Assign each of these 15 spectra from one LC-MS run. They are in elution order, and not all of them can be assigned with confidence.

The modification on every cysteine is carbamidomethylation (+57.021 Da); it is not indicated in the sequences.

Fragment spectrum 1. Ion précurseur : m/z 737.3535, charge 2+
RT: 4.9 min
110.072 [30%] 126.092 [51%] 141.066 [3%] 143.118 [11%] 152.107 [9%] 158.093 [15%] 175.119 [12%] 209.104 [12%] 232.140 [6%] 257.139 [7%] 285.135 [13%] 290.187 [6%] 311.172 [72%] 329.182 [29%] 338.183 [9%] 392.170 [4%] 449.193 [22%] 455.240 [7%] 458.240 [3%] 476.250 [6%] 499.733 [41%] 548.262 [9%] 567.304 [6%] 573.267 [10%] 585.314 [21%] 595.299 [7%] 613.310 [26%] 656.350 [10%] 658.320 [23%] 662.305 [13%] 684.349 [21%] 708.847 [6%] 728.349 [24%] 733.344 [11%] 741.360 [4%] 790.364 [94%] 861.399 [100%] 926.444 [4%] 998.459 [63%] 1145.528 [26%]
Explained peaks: 175.119 (y1 +R) | 232.140 (y2 +G) | 392.170 (y3 +C) | 449.193 (y4 +G) | 548.262 (y5 +V) | 662.305 (y6 +N) | 733.344 (y7 +A) | 790.364 (y8 +G) | 861.399 (y9 +A) | 998.459 (y10 +H) | 499.733 (y10 2+) | 1145.528 (y11 +F) | 573.267 (y11 2+) | 658.320 (y12 2+ +K[+42.0106]) | 708.847 (y13 2+ +T) | 329.182 (b3 +GTK[+42.0106]) | 476.250 (b4 +F) | 613.310 (b5 +H) | 684.349 (b6 +A) | 926.444 (b9 +GAN) | 158.093 (y1-NH3) | 141.066 (b2-H2O) | 311.172 (b3-H2O) | 458.240 (b4-H2O) | 595.299 (b5-H2O) | 585.314 (a5) | 656.350 (a6) | 728.349 (prec-H2O 2+) | 209.104 (internal-HA) | 257.139 (internal-FH-CO) | 285.135 (internal-FH) | 455.240 (internal-K[+42.0106]FH) | 110.072 (immonium H) | 126.092 (immonium K(ac)-NH3) | 143.118 (immonium K(ac))
Peptide call: GTK[+42.0106]FHAGANVGCGR
Chance of being right: 0.90
Molecular formula: C61H96N22O19S
Error: -1.2 ppm
Explained intensity: 96%
Bonds covered: 13 of 13
Stretches of unproven order: none

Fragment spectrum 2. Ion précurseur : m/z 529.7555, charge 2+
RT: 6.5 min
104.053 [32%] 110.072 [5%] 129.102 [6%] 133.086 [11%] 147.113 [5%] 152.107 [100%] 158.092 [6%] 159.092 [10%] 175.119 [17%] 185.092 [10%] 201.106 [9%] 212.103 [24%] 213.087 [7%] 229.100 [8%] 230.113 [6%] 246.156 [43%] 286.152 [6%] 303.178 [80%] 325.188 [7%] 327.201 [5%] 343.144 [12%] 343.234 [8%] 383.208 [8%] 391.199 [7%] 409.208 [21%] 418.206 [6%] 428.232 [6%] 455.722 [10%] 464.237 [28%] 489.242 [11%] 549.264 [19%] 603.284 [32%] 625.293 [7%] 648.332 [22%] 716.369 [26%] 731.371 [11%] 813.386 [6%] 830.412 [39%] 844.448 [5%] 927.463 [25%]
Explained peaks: none made
Peptide call: not identified

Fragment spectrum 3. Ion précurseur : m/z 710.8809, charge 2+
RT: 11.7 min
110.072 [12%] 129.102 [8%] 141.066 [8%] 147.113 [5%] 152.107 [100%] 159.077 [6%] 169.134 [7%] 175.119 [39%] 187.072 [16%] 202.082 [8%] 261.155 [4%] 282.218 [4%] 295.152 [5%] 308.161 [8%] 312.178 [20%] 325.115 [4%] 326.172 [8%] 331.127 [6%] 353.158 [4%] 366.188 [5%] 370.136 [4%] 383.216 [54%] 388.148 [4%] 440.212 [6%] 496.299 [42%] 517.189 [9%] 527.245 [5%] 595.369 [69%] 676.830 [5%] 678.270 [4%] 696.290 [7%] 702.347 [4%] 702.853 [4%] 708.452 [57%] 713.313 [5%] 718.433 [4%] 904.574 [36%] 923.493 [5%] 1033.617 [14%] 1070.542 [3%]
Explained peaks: 175.119 (y1 +R) | 312.178 (y2 +H) | 383.216 (y3 +A) | 496.299 (y4 +I) | 595.369 (y5 +V) | 708.452 (y6 +I) | 904.574 (y7 +K[+68.0262]) | 1033.617 (y8 +E) | 187.072 (b2 +AD) | 388.148 (b4 +SN) | 517.189 (b5 +E) | 713.313 (b6 +K[+68.0262]) | 295.152 (y2-NH3) | 366.188 (y3-NH3) | 370.136 (b4-H2O) | 696.290 (b6-NH3) | 159.077 (a2) | 202.082 (internal-SN) | 308.161 (internal-EK[+68.0262]-H2O) | 326.172 (internal-EK[+68.0262]) | 331.127 (internal-SNE) | 440.212 (internal-NEK[+68.0262]) | 527.245 (internal-SNEK[+68.0262]) | 110.072 (immonium H)
Peptide call: ADSNEK[+68.0262]IVIAHR
Chance of being right: 0.90
Molecular formula: C61H101N19O20
Error: +0.2 ppm
Explained intensity: 72%
Bonds covered: 9 of 11
Cleavage: one end was not made by the enzyme
Stretches of unproven order: A1-D2, S3-N4

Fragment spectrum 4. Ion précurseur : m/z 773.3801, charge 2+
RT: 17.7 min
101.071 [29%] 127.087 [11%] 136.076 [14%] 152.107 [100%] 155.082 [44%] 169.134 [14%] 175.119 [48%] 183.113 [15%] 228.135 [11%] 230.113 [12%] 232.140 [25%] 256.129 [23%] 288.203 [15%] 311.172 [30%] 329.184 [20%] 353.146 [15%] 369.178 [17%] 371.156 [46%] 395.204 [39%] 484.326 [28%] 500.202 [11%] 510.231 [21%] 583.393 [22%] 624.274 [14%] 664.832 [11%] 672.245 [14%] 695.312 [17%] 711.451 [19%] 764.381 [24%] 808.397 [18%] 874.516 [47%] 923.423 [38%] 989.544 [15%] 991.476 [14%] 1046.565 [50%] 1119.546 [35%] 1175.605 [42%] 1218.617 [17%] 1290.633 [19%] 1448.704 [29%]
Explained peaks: 175.119 (y1 +R) | 288.203 (y2 +L) | 484.326 (y3 +K[+68.0262]) | 583.393 (y4 +V) | 711.451 (y5 +Q) | 874.516 (y6 +Y) | 989.544 (y7 +D) | 1046.565 (y8 +G) | 1175.605 (y9 +E) | 1290.633 (y10 +D) | 1448.704 (y12 +GT) | 155.082 (b2 +PG) | 256.129 (b3 +T) | 371.156 (b4 +D) | 500.202 (b5 +E) | 672.245 (b7 +GD) | 353.146 (b4-H2O) | 127.087 (a2) | 228.135 (a3) | 764.381 (prec-H2O 2+) | 101.071 (immonium Q) | 136.076 (immonium Y)
Peptide call: PGTDEGDYQVK[+68.0262]LR
Chance of being right: 0.90
Molecular formula: C67H104N18O24
Error: -0.9 ppm
Explained intensity: 56%
Bonds covered: 12 of 12
Stretches of unproven order: none

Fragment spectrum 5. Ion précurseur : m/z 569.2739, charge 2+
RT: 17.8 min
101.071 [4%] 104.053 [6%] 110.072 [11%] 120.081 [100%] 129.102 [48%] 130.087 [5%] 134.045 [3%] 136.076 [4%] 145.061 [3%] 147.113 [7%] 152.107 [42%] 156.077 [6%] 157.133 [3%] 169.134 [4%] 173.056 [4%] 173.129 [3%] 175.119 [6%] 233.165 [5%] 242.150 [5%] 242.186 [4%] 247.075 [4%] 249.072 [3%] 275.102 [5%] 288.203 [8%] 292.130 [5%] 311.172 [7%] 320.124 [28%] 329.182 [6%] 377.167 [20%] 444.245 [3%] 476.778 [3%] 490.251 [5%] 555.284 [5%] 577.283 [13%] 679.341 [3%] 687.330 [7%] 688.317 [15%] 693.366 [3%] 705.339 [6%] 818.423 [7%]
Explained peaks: none made
Peptide call: none found

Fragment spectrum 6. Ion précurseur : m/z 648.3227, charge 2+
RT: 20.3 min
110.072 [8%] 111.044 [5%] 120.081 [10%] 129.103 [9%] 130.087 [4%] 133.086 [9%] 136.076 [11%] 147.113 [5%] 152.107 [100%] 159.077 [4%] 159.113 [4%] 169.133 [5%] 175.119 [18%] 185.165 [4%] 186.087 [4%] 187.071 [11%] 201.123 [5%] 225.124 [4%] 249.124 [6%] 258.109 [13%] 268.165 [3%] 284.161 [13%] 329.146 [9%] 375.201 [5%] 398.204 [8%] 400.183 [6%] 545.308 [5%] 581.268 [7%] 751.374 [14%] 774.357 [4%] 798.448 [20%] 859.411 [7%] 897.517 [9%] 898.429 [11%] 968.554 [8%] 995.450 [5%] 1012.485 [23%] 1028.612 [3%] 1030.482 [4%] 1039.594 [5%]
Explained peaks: 175.119 (y1 +R) | 581.268 (y4 +YNE) | 751.374 (y6 +GL) | 1012.485 (y8 +NF) | 284.161 (b2 +SK[+68.0262]) | 398.204 (b3 +N) | 995.450 (y8-NH3) | 120.081 (immonium F) | 136.076 (immonium Y)
Peptide call: SK[+68.0262]NFGLYNER
Chance of being right: 0.90
Molecular formula: C58H86N16O18
Error: +0.2 ppm
Explained intensity: 27%
Bonds covered: 5 of 9
Cleavage: one end was not made by the enzyme
Stretches of unproven order: S1-K2, G5-L6, Y7-E9

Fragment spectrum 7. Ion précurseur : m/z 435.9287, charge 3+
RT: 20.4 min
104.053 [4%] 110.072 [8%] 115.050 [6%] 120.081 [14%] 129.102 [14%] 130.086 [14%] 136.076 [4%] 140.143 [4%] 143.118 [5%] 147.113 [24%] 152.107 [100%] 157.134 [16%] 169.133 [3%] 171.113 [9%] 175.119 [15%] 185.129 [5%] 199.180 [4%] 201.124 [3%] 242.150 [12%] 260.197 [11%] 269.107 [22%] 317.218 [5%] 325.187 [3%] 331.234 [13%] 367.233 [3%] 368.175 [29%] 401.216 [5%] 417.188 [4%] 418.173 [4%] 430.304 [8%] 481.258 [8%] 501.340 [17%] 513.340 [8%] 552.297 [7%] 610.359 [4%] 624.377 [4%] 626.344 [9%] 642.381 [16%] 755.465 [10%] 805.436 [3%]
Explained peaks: 147.113 (y1 +K) | 260.197 (y2 +L) | 331.234 (y3 +A) | 430.304 (y4 +V) | 501.340 (y5 +A) | 269.107 (b2 +MH) | 368.175 (b3 +V) | 481.258 (b4 +I) | 552.297 (b5 +A) | 805.436 (b7 +GK[+68.0262]) | 129.102 (y1-H2O) | 130.086 (y1-NH3) | 242.150 (internal-IAG) | 325.187 (internal-AGK[+68.0262]) | 367.233 (internal-K[+68.0262]AV) | 104.053 (immonium M) | 110.072 (immonium H)
Peptide call: MHVIAGK[+68.0262]AVALK
Chance of being right: 0.90
Molecular formula: C60H104N16O14S
Error: +0.3 ppm
Explained intensity: 44%
Bonds covered: 9 of 11
Cleavage: one end was not made by the enzyme
Stretches of unproven order: M1-H2, G6-K7

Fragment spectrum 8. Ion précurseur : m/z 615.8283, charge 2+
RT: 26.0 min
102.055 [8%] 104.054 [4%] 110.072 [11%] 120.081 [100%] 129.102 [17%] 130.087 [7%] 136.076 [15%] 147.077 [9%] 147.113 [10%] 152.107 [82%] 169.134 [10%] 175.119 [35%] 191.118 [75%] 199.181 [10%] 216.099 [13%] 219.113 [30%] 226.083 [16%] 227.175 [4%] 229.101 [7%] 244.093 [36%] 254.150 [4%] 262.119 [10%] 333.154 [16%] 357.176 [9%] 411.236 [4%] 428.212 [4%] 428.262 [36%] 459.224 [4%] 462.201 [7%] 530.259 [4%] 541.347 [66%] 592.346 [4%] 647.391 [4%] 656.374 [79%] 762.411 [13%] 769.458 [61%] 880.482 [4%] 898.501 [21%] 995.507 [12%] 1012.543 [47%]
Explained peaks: 175.119 (y1 +R) | 428.262 (y3 +GK[+68.0262]) | 541.347 (y4 +L) | 656.374 (y5 +D) | 769.458 (y6 +L) | 898.501 (y7 +E) | 1012.543 (y8 +N) | 219.113 (b2 +AF) | 333.154 (b3 +N) | 462.201 (b4 +E) | 411.236 (y3-NH3) | 880.482 (y7-H2O) | 191.118 (a2) | 216.099 (internal-NE-CO) | 226.083 (internal-NE-H2O) | 244.093 (internal-NE) | 254.150 (internal-GK[+68.0262]) | 262.119 (internal-FN) | 357.176 (internal-NEL) | 102.055 (immonium E) | 120.081 (immonium F)
Peptide call: AFNELDLGK[+68.0262]R
Chance of being right: 0.90
Molecular formula: C55H87N15O17
Error: +1.3 ppm
Explained intensity: 74%
Bonds covered: 7 of 9
Cleavage: one end was not made by the enzyme
Stretches of unproven order: A1-F2, G8-K9

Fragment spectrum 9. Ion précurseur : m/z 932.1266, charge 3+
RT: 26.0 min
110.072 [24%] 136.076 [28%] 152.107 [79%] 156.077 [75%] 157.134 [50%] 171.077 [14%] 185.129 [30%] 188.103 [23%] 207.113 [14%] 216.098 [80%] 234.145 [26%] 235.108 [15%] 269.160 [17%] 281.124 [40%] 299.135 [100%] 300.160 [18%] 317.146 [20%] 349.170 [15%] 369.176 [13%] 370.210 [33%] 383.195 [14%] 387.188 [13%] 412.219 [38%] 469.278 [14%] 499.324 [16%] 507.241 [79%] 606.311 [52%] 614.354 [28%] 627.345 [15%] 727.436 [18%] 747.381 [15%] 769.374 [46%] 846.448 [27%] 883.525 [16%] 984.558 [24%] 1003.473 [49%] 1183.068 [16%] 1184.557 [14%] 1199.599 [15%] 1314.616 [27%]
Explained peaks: 156.077 (y1 +H) | 269.160 (y2 +I) | 370.210 (y3 +T) | 469.278 (y4 +V) | 627.345 (y6 +SA) | 1184.557 (y11) | 1183.068 (y21 2+) | 216.098 (b2 +NT) | 317.146 (b3 +T) | 299.135 (b3-H2O) | 412.219 (b4-H2O) | 188.103 (a2) | 747.381 (internal-PTK[+68.0262]HSQ) | 110.072 (immonium H)
Peptide call: NTTIPTK[+68.0262]HSQVFSTAEDNQSAVTIH
Chance of being right: 0.40
Close rivals: something else 0.60

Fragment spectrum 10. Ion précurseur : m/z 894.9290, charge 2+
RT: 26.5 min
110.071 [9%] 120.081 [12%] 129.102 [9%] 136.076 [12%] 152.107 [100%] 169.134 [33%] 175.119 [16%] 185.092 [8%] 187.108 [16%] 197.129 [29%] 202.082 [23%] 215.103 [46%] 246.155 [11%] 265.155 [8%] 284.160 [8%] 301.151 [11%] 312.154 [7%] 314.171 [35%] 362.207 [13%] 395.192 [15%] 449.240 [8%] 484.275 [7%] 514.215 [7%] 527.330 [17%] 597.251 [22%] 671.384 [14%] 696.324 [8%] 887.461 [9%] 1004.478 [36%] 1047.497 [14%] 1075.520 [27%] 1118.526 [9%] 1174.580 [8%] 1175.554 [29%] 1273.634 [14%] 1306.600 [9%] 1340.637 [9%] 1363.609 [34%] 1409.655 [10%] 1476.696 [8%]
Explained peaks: 265.155 (y2 +VF) | 362.207 (y3 +P) | 449.240 (y4 +S) | 202.082 (b2 +SN) | 301.151 (b3 +V) | 1340.637 (b12) | 1409.655 (b13-H2O) | 110.071 (immonium H) | 120.081 (immonium F) | 136.076 (immonium Y)
Peptide call: SNVYGK[+68.0262]NHDTGVSPVF
Chance of being right: 0.40
Close rivals: something else 0.60

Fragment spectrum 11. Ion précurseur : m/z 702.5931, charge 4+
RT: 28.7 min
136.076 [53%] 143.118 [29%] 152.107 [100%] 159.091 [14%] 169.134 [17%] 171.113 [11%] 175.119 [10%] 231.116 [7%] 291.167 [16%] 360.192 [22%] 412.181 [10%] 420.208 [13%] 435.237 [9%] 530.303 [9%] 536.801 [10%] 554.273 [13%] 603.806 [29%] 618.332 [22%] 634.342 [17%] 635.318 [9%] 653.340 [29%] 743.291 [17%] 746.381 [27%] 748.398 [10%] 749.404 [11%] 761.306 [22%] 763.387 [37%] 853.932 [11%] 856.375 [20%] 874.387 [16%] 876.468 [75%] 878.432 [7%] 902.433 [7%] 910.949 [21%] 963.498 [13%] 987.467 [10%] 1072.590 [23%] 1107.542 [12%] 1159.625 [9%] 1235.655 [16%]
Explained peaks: none made
Peptide call: not identified

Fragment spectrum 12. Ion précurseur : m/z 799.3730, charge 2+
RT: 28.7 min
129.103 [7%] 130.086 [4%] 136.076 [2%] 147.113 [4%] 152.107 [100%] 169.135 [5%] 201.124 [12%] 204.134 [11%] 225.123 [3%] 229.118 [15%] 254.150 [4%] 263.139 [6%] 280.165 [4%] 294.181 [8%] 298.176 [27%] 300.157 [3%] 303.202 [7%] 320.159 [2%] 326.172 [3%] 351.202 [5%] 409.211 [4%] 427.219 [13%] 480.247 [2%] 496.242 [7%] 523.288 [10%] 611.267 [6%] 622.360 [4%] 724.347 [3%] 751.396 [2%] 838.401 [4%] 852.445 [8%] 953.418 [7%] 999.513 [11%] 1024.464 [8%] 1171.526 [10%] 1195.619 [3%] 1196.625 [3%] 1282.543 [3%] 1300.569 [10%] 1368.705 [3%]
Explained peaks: 147.113 (y1 +K) | 294.181 (y2 +F) | 409.211 (y3 +D) | 496.242 (y4 +S) | 611.267 (y5 +D) | 724.347 (y6 +L) | 838.401 (y7 +N) | 953.418 (y8 +D) | 1024.464 (y9 +A) | 1171.526 (y10 +F) | 1300.569 (y11 +E) | 298.176 (b2 +TK[+68.0262]) | 427.219 (b3 +E) | 129.103 (y1-H2O) | 130.086 (y1-NH3) | 280.165 (b2-H2O)
Peptide call: TK[+68.0262]EFADNLDSDFK
Chance of being right: 0.90
Molecular formula: C71H104N16O26
Error: +0.4 ppm
Explained intensity: 35%
Bonds covered: 11 of 12
Cleavage: one end was not made by the enzyme
Stretches of unproven order: T1-K2

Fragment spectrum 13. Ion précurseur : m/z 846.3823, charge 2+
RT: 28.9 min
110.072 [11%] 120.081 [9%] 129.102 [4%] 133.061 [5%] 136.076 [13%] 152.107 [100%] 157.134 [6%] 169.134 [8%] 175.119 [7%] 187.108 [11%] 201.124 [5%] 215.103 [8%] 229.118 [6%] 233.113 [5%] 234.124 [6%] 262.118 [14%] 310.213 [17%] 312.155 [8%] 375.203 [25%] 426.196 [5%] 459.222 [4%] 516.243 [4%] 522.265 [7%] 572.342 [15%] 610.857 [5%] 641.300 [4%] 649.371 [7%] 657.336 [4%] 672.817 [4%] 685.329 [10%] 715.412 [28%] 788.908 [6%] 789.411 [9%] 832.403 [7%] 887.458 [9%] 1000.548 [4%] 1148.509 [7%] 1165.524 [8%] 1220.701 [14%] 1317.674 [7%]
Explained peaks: 233.113 (y2 +VD) | 215.103 (b2 +VD) | 522.265 (b5 +GLH) | 685.329 (b6 +Y) | 832.403 (b7 +F) | 1148.509 (b10 +SDN) | 672.817 (b11 2+ +K[+68.0262]) | 187.108 (a2) | 657.336 (a6) | 426.196 (internal-DNK[+68.0262]) | 110.072 (immonium H) | 120.081 (immonium F) | 136.076 (immonium Y)
Peptide call: VDGLHYFSDNK[+68.0262]DVD
Chance of being right: 0.75
Close rivals: something else 0.25

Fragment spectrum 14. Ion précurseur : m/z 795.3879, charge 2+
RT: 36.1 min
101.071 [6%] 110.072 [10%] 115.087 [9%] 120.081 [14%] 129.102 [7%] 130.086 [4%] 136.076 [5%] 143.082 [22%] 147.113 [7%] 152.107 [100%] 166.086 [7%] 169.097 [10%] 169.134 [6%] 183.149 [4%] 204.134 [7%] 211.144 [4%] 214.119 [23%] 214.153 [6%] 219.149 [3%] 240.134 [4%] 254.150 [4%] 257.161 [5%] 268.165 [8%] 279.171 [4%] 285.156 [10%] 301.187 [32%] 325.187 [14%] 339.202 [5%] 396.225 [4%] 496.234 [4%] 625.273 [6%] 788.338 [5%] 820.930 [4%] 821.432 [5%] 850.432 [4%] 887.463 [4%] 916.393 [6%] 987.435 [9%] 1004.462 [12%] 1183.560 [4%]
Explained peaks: 166.086 (y1 +F) | 279.171 (y2 +L) | 496.234 (b4) | 625.273 (b5 +E) | 788.338 (b6 +Y) | 916.393 (b7 +Q) | 987.435 (b8 +A) | 1183.560 (b9 +K[+68.0262]) | 101.071 (immonium Q) | 110.072 (immonium H) | 120.081 (immonium F) | 136.076 (immonium Y)
Peptide call: MNLHEYQAK[+68.0262]QLF
Chance of being right: 0.75
Close rivals: something else 0.25

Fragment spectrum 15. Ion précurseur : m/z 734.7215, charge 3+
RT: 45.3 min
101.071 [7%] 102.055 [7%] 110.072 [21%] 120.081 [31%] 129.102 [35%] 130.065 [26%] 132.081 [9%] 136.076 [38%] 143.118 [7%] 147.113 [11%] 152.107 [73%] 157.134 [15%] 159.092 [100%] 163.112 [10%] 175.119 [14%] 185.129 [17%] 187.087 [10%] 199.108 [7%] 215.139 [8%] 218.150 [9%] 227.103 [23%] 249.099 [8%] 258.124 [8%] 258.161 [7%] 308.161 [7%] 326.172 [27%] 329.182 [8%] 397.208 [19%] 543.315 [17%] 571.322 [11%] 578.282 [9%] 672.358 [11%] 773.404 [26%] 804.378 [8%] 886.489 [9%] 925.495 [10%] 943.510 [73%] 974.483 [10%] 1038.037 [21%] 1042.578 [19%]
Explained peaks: 147.113 (y1 +K) | 218.150 (y2 +A) | 543.315 (y4 +K[+68.0262]E) | 672.358 (y5 +E) | 773.404 (y6 +T) | 886.489 (y7 +L) | 943.510 (y8 +G) | 1042.578 (y9 +V) | 185.129 (b2 +IA) | 578.282 (b5 +YTE) | 804.378 (b7 +PE) | 974.483 (b9 +VA) | 129.102 (y1-H2O) | 329.182 (y3-H2O) | 925.495 (y8-H2O) | 157.134 (a2) | 199.108 (internal-EP-CO) | 215.139 (internal-LT) | 227.103 (internal-EP) | 258.124 (internal-AW) | 308.161 (internal-EK[+68.0262]-H2O) | 326.172 (internal-EK[+68.0262]) | 397.208 (internal-K[+68.0262]EA) | 102.055 (immonium E) | 136.076 (immonium Y) | 159.092 (immonium W)
Peptide call: IAYTEPEVAWVGLTEK[+68.0262]EAK
Chance of being right: 0.90
Molecular formula: C102H156N22O32
Error: +7.7 ppm
Explained intensity: 68%
Bonds covered: 12 of 18
Cleavage: one end was not made by the enzyme
Stretches of unproven order: I1-A2, Y3-E5, P6-E7, V8-A9, K16-E17

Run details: Sample species: Escherichia coli. The study asks whether lysine crotonylation occurs in Escherichia coli and how the crotonyltransferase YjgM affects polymyxin resistance through crotonylation of PmrA. Crotonylated peptides were enriched from whole-cell protein digests and analysed by LC-MS/MS. Only one wild-type run is deposited here. Conditions of this sample: material: whole-cell protein; genotype: wild type; extract: crotonyl-lysine peptide enrichment. The proteins had been digested by trypsin. The mass spectrometer used was Q Exactive, with HCD as the fragmentation method.